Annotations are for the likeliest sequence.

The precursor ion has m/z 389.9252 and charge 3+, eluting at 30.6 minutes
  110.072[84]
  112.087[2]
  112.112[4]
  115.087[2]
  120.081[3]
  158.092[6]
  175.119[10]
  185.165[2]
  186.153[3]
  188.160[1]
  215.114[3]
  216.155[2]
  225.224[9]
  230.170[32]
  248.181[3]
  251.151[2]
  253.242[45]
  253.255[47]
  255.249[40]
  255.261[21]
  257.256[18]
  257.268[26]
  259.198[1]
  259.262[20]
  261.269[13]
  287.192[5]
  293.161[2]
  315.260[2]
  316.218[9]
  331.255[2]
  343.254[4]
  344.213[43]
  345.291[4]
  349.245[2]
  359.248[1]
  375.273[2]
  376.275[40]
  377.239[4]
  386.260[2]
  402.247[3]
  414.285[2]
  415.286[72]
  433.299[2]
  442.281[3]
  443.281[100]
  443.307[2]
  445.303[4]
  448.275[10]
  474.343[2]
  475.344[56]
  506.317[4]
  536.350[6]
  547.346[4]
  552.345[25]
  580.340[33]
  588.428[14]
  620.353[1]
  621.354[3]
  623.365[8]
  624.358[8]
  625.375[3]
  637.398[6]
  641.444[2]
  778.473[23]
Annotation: 376.275 (y1 +K(tmt)) | 475.344 (y2 +V) | 588.428 (y3 +I) | 287.192 (b1 +(tmt)-G) | 344.213 (b2 +G) | 443.281 (b3 +V) | 580.340 (b4 +H) | 359.248 (y1-NH3) | 259.198 (a1) | 316.218 (a2) | 415.286 (a3) | 552.345 (a4) | 251.151 (internal HI) | 110.072 (imm. H) | 230.170 (whole tag)
Peptide: (tmt)-GGVHIVK(tmt) [0.99]
Modifications: a TMT 6/10/11-plex tag on the N-terminus and a TMT 6/10/11-plex tag on K7; Chemical formula: C48[13C]8H96N12[15N]2O12; Bonds covered: 6 of 6; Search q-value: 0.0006; Protein: Succinate--CoA ligase [ADP-forming] subunit beta, mitochondrial (KIW84_061735, A0A9D4W4K5); Neutral mass: 1166.754 Da; Residues the ladder does not order: none

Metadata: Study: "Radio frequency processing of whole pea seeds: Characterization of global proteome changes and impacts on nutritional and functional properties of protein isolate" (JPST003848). The sample analysed here came from Lathyrus oleraceus subsp. oleraceus. The sample: material: seed protein isolate. Proteins were subjected to digestion with trypsin. Acquisition instrument: Q Exactive.